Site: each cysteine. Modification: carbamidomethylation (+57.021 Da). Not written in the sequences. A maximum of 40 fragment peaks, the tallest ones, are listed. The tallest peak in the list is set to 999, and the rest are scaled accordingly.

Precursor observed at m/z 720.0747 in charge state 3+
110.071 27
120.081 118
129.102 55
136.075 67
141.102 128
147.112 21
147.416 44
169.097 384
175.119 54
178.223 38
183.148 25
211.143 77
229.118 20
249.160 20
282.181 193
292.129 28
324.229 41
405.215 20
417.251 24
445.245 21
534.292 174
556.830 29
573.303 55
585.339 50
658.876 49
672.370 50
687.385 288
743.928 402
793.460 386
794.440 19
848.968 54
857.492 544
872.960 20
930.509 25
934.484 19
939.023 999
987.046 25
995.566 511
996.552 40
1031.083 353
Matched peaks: [(120.081, "imm. F"), (136.075, "imm. Y"), (141.102, "a2"), (169.097, "b2"), (175.119, "y1"), (183.148, "PI-CO internal"), (211.143, "PI internal"), (282.181, "b3"), (292.129, "YQ internal"), (405.215, "IYQ internal"), (417.251, "a4"), (445.245, "b4"), (556.830, "y10++"), (573.303, "b5"), (585.339, "y11++"), (658.876, "y12++"), (672.370, "b6"), (687.385, "y13++"), (743.928, "y14++"), (793.460, "y15++"), (857.492, "y16++"), (930.509, "y17-NH3++"), (939.023, "y17++"), (987.046, "y18-NH3++"), (995.566, "y18++")]
Proposed sequence: APIYQVLGFGPRSQGVILSR
Est. probability: 99%
Monoisotopic mass: 2157.2059 Da
Precursor error: -1.7 ppm
Share of listed intensity explained: 83%
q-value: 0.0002
Peptide ends: one end was not made by the enzyme
Order taken from the database: A1-P2, P11-S19

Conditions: Conditions of this sample: run type: standard; material: synthetic tryptic peptide pool. Data were collected with HCD fragmentation on Orbitrap Fusion ETD. These are synthetic peptides, not a digest.